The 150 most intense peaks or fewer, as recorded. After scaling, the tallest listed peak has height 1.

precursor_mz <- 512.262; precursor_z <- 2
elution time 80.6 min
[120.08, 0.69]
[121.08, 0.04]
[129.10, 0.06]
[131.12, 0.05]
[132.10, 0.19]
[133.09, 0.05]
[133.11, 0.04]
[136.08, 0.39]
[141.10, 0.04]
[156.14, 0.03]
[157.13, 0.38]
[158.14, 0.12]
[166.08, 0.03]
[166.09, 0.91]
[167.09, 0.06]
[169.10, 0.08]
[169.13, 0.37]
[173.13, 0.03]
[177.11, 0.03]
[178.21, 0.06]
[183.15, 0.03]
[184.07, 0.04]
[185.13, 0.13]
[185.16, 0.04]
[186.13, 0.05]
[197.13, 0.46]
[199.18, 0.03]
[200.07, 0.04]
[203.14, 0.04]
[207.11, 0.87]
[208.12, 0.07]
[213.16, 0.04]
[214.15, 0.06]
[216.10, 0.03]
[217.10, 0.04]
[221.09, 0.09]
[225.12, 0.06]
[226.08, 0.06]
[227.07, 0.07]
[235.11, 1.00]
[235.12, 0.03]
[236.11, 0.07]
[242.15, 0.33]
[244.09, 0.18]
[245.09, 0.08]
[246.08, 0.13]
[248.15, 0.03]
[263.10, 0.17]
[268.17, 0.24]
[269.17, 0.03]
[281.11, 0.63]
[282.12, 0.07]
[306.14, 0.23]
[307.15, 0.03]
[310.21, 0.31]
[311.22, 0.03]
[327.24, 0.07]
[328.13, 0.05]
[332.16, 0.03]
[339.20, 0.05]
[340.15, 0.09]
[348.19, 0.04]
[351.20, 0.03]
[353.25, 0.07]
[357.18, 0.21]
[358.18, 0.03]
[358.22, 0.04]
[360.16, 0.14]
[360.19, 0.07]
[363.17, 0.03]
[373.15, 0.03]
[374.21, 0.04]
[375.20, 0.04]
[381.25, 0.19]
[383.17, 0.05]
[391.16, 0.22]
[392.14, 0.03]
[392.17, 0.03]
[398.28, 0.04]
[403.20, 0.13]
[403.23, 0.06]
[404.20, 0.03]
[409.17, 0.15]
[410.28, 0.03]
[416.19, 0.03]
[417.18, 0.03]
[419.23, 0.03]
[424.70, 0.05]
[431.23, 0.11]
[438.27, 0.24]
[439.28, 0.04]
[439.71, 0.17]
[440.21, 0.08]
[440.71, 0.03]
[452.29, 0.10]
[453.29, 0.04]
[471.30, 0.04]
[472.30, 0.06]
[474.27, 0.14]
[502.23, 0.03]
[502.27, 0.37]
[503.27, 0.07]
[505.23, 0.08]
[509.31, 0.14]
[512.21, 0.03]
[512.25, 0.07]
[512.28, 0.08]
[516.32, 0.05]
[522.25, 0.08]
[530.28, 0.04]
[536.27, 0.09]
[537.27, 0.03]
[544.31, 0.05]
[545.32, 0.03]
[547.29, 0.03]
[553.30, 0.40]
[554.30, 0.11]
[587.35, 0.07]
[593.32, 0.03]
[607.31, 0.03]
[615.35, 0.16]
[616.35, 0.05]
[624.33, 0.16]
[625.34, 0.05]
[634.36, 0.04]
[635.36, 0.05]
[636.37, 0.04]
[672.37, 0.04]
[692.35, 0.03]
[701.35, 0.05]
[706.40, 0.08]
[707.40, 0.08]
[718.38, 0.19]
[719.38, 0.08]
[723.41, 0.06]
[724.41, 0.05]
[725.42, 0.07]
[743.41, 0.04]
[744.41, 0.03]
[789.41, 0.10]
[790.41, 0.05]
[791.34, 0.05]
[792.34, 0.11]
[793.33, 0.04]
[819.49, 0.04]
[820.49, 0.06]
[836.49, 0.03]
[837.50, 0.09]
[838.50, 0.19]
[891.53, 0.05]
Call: AYAPVLQDF
Chance of being right: 99%
Modified residues: none
Elemental formula: C49H70N10O14
Calculated mass: 1022.5073 Da
Bond coverage: 7 of 8
Species: Homo sapiens
Precursor neutral mass: 1022.509 Da
Stretches of unproven order: A1-Y2
Marked peaks: 120.08 = imm(F), 121.08 = imm(F) M+1, 136.08 = imm(Y), 141.10 = internal-AP-CO, 166.09 = y1, 167.09 = y1 M+1, 169.10 = internal-AP, 169.13 = internal-PV-CO, 185.16 = internal-VL-CO, 197.13 = internal-PV, 207.11 = a2, 208.12 = a2 M+1, 213.16 = internal-VL, 214.15 = internal-LQ-CO, 216.10 = internal-QD-CO, 217.10 = b2-H2O, 235.11 = b2, 236.11 = b2 M+1, 242.15 = internal-LQ, 244.09 = internal-QD, 263.10 = y2-H2O, 268.17 = internal-APV, 269.17 = internal-APV M+1, 281.11 = y2, 282.12 = y2 M+1, 306.14 = b3, 307.15 = b3 M+1, 310.21 = internal-PVL, 311.22 = internal-PVL M+1, 332.16 = internal-YAP, 357.18 = internal-LQD, 358.18 = internal-LQD M+1, 375.20 = a4, 381.25 = internal-APVL, 391.16 = y3-H2O, 392.14 = y3-NH3, 392.17 = y3-H2O M+1, 403.20 = b4, 404.20 = b4 M+1, 409.17 = y3, 431.23 = internal-YAPV, 438.27 = internal-PVLQ, 439.28 = internal-PVLQ M+1, 474.27 = a5, 502.27 = b5, 503.27 = b5 M+1, 505.23 = y4-NH3, 522.25 = y4, 553.30 = internal-PVLQD, 554.30 = internal-PVLQD M+1, 587.35 = a6, 615.35 = b6, 616.35 = b6 M+1, 701.35 = y6-NH3, 718.38 = y6, 719.38 = y6 M+1, 743.41 = b7, 744.41 = b7 M+1, 789.41 = y7, 790.41 = y7 M+1

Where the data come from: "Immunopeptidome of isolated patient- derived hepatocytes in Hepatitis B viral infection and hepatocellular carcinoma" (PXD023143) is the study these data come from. Sample from Homo sapiens. The peptides were analyzed without enzymatic digestion. The peptide ions were fragmented by HCD; the mass spectrometer was Orbitrap Fusion Lumos.